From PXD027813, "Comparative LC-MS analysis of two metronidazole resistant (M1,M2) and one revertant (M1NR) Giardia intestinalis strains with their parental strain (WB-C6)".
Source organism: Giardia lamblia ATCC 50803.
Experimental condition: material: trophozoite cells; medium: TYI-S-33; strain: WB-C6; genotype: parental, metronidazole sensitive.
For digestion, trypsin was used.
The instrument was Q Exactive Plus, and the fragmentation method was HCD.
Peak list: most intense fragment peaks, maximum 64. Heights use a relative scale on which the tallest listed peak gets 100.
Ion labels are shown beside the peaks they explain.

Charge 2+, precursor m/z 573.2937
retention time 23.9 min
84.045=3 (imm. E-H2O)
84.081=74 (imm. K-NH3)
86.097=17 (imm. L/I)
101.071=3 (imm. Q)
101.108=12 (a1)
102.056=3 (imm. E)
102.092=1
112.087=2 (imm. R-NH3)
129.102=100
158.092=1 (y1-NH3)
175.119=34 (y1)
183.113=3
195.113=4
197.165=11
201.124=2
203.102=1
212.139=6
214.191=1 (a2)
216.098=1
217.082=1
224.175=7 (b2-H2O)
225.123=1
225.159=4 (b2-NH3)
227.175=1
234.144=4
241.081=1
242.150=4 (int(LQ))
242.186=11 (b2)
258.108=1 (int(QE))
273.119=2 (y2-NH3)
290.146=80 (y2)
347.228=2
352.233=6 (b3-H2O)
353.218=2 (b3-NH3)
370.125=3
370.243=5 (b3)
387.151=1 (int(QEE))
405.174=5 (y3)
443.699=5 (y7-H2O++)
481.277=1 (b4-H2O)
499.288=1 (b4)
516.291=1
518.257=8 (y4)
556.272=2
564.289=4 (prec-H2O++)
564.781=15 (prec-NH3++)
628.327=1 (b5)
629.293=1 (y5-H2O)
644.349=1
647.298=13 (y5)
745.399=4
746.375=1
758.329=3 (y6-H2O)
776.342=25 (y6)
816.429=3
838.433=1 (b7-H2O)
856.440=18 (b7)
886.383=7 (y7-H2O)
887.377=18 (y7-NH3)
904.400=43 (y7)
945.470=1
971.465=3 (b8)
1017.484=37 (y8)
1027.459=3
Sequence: KLQEELDDR (confidence 99%)
Formula: C47H80N14O19
Precursor error: +0.4 ppm
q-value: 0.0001
Neutral mass: 1144.573 Da
Residues whose order the peaks leave open: none